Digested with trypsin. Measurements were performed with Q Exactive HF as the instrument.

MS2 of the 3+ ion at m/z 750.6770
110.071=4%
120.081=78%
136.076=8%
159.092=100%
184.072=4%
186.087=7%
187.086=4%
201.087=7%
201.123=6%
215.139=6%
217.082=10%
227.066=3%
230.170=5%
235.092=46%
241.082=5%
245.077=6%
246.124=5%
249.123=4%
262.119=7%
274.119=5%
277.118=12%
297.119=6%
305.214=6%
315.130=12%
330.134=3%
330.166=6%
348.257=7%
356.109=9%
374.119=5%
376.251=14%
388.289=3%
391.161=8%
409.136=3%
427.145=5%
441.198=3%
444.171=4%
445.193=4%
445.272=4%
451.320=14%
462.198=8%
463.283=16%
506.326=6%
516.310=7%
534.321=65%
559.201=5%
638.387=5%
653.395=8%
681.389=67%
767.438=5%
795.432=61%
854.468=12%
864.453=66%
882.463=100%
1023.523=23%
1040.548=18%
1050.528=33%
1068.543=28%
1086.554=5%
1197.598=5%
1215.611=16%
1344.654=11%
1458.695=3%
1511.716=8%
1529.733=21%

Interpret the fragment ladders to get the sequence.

Precursor m/z 750.6770, charge 3+, neutral mass 2249.009 Da.

Take a proton (1.007) as the start and read the b series from the N-terminus:
b1 376.251: +375.244 = A with the terminal +304.21
b2 463.283: +87.032 = S
b3 534.321: +71.038 = A
b4 681.389: +147.068 = F
b5 795.432: +114.043 = N
b6 882.463: +87.031 = S
b7 1068.543: +186.080 = W
b8 1215.611: +147.068 = F
b9 1344.654: +129.043 = E
b10 1458.695: +114.041 = N
b11 1529.733: +71.038 = A
MH+ minus water minus the last b ion: 702.27 = a gap, not read here

Sequence with mass gaps: [TMTpro]-ASAFNSWFENA(702.27 Da).

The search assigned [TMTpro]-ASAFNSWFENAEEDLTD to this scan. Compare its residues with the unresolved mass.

EEDLTD accounts for the 702.27 gap (calc. 702.271).
Calculated mass 2249.009 Da; observed 2249.009 Da.

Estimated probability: 0.99
Peak annotations: 120.081 -> Imm-F, 159.092 -> Imm-W, 186.087 -> int(NA), 201.087 -> int(AE), 215.139 -> int(LT), 217.082 -> y(2)-H2O, 227.066 -> int(ED-H2O), 235.092 -> y(2), 245.077 -> int(ED), 246.124 -> int(SW-CO), 249.123 -> int(FE-CO), 262.119 -> int(FN), 274.119 -> int(SW), 277.118 -> int(FE), 297.119 -> int(ENA-H2O), 305.214 -> whole tag, 315.130 -> int(ENA), 330.166 -> y(3)-H2O, 348.257 -> a(1), 356.109 -> int(EED-H2O), 374.119 -> int(EED), 376.251 -> b(1), 391.161 -> int(FEN), 444.171 -> int(ENAE), 445.193 -> y(4)-H2O, 445.272 -> b(2)-H2O, 462.198 -> int(FENA), 463.283 -> b(2), 506.326 -> a(3), 516.310 -> b(3)-H2O, 534.321 -> b(3), 653.395 -> a(4), 681.389 -> b(4), 767.438 -> a(5), 795.432 -> b(5), 854.468 -> a(6), 864.453 -> b(6)-H2O, 882.463 -> b(6), 1040.548 -> a(7), 1050.528 -> b(7)-H2O, 1068.543 -> b(7), 1197.598 -> b(8)-H2O, 1215.611 -> b(8), 1344.654 -> b(9), 1458.695 -> b(10), 1511.716 -> b(11)-H2O, 1529.733 -> b(11)